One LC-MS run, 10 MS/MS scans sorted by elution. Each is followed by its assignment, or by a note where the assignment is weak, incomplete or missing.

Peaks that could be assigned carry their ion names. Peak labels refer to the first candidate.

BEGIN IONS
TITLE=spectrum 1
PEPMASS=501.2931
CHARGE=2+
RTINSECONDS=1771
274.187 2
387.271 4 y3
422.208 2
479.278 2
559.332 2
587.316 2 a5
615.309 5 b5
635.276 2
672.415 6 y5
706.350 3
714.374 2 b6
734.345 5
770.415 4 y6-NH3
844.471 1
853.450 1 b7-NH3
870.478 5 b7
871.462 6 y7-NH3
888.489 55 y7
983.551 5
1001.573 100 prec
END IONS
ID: LTDREVRL, probability 0.90
Theoretical neutral mass: 1000.5665 Da
Order taken from the database: T2-D3, R4-E5

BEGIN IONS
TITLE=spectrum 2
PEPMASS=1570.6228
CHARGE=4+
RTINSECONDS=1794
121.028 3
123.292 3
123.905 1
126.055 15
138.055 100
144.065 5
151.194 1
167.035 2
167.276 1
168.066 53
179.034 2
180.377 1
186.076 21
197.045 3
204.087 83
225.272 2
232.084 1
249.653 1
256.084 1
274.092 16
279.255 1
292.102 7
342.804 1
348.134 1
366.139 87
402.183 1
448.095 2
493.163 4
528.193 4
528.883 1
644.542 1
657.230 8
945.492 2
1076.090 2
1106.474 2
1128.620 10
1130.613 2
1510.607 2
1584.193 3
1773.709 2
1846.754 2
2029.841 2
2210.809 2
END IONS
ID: unknown

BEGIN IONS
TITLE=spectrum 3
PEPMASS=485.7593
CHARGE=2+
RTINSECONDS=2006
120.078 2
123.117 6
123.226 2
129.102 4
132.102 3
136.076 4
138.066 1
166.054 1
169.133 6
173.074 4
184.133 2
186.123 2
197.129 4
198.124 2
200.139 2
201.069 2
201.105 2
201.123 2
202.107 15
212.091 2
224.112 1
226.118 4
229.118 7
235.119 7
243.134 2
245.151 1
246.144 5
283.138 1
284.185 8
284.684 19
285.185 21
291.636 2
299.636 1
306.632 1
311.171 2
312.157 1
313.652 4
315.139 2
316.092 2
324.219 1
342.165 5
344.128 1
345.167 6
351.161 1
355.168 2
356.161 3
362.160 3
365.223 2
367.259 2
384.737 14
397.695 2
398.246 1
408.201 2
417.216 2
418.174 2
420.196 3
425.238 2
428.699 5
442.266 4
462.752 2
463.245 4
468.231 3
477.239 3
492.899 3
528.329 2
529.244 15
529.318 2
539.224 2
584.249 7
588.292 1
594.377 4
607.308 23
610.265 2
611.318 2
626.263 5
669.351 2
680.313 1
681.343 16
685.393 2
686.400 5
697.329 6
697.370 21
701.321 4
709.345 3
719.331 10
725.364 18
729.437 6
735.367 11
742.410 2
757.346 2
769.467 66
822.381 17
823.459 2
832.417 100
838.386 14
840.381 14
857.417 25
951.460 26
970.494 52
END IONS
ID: no peptide assigned

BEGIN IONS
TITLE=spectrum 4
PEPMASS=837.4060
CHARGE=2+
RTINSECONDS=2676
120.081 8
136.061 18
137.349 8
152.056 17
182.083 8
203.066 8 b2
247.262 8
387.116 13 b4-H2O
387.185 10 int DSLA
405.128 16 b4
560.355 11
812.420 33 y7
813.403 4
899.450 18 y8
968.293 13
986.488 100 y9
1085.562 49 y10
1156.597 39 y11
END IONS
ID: SDDSLAVSSPRLSPDQ, probability 0.90
Theoretical neutral mass: 1672.7904 Da
Protein match: Acylamino-acid-releasing enzyme (APEH, P13798)
Order taken from the database: S1-D2, D3-S4, P10-Q16

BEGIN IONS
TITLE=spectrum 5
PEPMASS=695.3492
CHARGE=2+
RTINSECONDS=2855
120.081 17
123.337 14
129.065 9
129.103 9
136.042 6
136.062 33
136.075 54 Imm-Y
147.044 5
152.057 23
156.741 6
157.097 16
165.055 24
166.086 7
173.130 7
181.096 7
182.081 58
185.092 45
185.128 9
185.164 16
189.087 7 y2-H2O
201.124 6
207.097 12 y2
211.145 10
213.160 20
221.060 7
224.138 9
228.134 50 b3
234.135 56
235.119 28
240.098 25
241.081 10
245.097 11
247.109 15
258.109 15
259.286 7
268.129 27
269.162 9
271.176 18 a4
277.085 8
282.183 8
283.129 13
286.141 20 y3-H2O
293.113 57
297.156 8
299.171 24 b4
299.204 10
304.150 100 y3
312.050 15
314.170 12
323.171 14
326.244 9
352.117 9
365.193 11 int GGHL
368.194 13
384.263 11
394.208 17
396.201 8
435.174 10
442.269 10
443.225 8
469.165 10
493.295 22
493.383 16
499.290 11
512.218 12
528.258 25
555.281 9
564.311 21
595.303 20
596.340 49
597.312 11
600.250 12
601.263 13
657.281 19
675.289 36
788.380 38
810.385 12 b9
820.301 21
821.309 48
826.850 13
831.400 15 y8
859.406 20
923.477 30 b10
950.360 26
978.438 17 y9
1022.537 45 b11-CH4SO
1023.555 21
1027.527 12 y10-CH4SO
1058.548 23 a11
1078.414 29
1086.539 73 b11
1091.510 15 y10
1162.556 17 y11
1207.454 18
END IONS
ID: GGLALM[Oxidation]GGHLYPST, probability 0.99
Theoretical neutral mass: 1388.6758 Da
Protein match: NAD(P) transhydrogenase, mitochondrial (NNT, Q13423)
Order taken from the database: G1-L3, G7-H9, S13-T14

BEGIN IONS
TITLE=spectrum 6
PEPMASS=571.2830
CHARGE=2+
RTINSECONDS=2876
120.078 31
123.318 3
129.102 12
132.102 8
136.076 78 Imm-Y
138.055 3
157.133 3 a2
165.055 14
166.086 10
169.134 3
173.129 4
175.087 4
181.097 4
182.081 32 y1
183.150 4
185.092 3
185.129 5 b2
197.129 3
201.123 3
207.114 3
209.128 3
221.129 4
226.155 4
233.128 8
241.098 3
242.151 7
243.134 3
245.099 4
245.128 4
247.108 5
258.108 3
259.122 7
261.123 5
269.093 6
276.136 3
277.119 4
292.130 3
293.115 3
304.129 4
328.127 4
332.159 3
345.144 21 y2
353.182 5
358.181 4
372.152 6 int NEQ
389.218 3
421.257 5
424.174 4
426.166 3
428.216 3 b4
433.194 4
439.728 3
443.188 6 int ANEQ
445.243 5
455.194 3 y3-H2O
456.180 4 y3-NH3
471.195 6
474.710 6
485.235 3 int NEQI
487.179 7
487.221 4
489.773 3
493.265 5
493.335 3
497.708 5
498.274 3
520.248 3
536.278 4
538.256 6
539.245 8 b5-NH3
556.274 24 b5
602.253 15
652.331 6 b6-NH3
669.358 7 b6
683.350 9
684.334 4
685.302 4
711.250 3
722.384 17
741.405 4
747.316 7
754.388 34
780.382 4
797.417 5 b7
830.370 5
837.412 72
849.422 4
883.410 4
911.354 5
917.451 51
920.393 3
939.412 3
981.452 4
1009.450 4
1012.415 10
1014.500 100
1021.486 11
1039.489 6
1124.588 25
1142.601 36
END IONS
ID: IANEQIQYY, probability 0.95
Theoretical neutral mass: 1140.5451 Da
Order taken from the database: I1-A2, N3-E4
Another precursor seems to contribute: KPYAFDRVF/2 at m/z 571.80, with 166.086 [y1], 226.155 [b2], 389.218 [b3], 421.257 [y3], 683.350 [y5], 754.388 [y6], 917.451 [y7], 1014.500 [y8]

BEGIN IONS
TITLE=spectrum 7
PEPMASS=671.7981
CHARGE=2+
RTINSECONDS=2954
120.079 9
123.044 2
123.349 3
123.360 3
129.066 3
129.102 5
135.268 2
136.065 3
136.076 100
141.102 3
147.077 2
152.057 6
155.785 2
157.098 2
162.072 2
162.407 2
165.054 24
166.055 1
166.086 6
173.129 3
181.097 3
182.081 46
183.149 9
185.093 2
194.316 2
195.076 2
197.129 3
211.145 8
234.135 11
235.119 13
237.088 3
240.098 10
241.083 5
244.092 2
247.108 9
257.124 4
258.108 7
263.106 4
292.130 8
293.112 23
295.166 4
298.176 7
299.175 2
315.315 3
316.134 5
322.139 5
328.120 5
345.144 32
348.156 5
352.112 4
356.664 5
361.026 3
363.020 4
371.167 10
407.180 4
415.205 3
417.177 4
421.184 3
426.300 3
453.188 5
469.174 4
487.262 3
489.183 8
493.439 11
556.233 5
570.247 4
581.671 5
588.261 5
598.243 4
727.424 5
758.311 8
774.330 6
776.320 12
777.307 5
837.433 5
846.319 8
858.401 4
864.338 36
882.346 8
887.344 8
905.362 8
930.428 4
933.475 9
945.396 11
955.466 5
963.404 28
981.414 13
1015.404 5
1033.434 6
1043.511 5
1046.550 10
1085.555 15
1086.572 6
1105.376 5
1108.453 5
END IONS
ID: unassigned

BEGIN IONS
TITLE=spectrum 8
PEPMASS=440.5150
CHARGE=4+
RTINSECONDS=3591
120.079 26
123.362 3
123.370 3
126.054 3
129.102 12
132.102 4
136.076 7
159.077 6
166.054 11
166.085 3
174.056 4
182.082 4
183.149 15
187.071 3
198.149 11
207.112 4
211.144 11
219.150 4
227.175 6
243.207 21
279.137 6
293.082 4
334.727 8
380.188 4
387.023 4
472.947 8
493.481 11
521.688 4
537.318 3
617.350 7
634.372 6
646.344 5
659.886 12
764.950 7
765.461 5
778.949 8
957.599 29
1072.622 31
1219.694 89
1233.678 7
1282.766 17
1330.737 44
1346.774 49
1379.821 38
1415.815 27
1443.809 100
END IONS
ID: none found

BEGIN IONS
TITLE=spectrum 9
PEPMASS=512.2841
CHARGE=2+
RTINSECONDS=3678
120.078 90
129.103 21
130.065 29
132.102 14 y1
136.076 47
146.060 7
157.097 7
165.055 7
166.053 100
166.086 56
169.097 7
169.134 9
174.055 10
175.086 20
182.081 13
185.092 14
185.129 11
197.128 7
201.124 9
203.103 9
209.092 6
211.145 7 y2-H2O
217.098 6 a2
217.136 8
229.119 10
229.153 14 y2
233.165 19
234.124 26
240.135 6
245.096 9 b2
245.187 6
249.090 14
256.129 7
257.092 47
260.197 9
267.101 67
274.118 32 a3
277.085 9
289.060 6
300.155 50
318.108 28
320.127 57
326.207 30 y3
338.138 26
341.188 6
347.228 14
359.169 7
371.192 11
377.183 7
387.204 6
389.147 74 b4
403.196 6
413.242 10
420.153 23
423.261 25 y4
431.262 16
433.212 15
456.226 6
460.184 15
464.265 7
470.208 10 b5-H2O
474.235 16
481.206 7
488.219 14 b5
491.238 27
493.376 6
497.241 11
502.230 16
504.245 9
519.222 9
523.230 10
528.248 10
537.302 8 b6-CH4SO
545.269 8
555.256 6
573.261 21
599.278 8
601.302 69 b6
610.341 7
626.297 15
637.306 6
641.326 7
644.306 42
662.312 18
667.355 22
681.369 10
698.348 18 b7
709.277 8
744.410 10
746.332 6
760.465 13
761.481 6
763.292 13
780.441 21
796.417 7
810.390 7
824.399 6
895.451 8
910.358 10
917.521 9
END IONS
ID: M[Oxidation]PGSVIPPPL, probability 0.95
Theoretical neutral mass: 1022.5471 Da
Protein match: Transcriptional repressor p66-alpha (GATAD2A, Q86YP4)
Order taken from the database: M1-P2, G3-S4

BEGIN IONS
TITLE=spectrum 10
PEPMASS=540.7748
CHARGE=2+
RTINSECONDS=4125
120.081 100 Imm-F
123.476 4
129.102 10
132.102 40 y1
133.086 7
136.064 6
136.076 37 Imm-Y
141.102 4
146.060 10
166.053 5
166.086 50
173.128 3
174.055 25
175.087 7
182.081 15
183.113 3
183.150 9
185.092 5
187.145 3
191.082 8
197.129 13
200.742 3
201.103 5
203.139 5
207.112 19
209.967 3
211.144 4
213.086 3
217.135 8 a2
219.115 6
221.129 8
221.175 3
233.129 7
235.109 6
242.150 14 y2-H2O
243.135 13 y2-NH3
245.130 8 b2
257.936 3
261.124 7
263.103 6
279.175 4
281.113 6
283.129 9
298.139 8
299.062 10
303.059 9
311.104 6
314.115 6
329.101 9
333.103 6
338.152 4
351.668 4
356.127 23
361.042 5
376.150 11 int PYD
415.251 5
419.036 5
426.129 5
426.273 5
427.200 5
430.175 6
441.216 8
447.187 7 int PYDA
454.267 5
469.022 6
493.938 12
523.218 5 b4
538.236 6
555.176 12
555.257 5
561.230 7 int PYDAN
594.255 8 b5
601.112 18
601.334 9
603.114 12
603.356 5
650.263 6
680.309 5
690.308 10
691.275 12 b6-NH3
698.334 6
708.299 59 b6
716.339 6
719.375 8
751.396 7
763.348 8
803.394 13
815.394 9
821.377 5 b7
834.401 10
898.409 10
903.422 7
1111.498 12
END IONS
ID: FPYDANIQI, probability 0.95
Theoretical neutral mass: 1079.5288 Da
Protein match: Intermembrane lipid transfer protein VPS13C (VPS13C, Q709C8)
Order taken from the database: F1-P2, Y3-D4

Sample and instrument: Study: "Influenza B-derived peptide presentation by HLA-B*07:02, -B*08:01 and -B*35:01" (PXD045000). In terms of species, the sample is from Homo sapiens. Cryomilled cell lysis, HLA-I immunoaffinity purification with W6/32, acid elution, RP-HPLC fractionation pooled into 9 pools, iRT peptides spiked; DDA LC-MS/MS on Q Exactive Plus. The sample: strain: C1R.B*35:01; material: B-lymphoblastoid cells; genotype: transfected with HLA-B*35:01; treatment: uninfected; extract: HLA class I peptides immunopurified with W6/32 antibody; fraction: pool 4. Enzyme field: none; sample not digested.